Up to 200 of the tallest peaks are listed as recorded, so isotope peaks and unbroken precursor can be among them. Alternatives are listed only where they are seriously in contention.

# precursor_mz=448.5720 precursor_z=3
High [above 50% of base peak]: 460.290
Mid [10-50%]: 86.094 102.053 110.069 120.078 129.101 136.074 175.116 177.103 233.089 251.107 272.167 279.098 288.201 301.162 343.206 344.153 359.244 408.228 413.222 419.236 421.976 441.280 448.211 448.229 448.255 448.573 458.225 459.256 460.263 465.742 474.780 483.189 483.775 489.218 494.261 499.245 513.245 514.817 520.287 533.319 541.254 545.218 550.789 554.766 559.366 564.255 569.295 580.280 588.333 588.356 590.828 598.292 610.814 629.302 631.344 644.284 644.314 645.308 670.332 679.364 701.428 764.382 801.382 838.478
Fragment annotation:
- 175.116: y1
- 288.201: y2
- 359.244: y3
- 460.290: y4
- 588.356: y5
- 701.428: y6
- 838.478: y7
- 483.775: y8^2
- 533.319: y9^2
- 590.828: y10^2
- 279.098: b2
- 474.780: y8-H2O^2
- 251.107: a2
- 448.573: p^3
- 86.094: imm(L/I)
- 110.069: imm(H)
- 136.074: imm(Y)
Best hit: YDVQHLQTALR (0.99)
PTMs: none
Elemental formula: C59H94N18O18
Calculated mass: 1342.6993 Da
Mass error: -3.8 ppm
Explained intensity: 39%
From protein: Golgi SNAP receptor complex member 2 (GOSR2, O14653)
Protein positions: 75-85
Protein's organism: Homo sapiens
Measured neutral mass: 1342.694 Da

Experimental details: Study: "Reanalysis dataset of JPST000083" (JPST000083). This one is from Homo sapiens. Deep proteome profiling of a human induced pluripotent stem cell line by single-shot LC-MS/MS on a two-meter monolithic silica C18 capillary column without prefractionation. there are no experimental groups. Conditions of this sample: strain: 414C2 induced pluripotent stem cell line; material: cells. The digesting enzyme was trypsin. MS instrument: TripleTOF 5600.